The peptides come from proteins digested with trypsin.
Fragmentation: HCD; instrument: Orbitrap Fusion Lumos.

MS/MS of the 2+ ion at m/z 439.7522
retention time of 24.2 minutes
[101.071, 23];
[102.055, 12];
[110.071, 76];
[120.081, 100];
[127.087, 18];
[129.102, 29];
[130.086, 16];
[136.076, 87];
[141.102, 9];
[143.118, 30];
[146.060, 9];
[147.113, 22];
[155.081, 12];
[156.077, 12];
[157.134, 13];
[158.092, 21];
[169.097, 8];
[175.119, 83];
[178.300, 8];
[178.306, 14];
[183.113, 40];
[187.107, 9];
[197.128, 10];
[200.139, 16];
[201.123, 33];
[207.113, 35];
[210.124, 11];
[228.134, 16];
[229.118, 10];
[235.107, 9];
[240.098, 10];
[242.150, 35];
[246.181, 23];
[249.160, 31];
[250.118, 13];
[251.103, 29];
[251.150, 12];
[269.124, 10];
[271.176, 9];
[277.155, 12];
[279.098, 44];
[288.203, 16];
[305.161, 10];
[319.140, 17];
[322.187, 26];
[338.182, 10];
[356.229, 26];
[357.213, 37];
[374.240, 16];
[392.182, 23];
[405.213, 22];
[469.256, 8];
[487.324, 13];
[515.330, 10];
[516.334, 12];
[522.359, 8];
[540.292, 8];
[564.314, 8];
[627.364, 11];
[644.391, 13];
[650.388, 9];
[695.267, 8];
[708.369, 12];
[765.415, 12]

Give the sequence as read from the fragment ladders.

Precursor m/z 439.7522, charge 2+, neutral mass 877.490 Da.

y ions, from the C-terminus, starting at water plus a proton (19.018):
y1 147.113: +128.095 = K
y2 246.181: +99.068 = V
y3 374.240: +128.059 = Q
y4 487.324: +113.084 = L/I
y5 650.388: +163.064 = Y
y6 765.415: +115.027 = D
Beyond the last y ion, up to the whole peptide (MH+): 113.08 = L/I

b ladder (N-terminus first), start = proton (1.007):
b2 229.118: +228.111 = a gap that fits D + L/I, or E + V, or M + P (order open)
b3 392.182: +163.064 = Y

The sequence assigned to this spectrum is LDYIQVK, and its computed mass is 877.491 Da. Note that the steps do not separate L from I.

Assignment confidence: secure, 99%
Peaks accounted for:
136.076 → Imm-Y
357.213 → y3-NH3+
201.123 → a2+
129.102 → y1-H2O+
356.229 → y3-H2O+
392.182 → b3+
101.071 → Imm-Q
246.181 → y2+
147.113 → y1+
405.213 → internal YIQ
130.086 → y1-NH3+
374.240 → y3+
487.324 → y4+
765.415 → y6+
229.118 → b2+
650.388 → y5+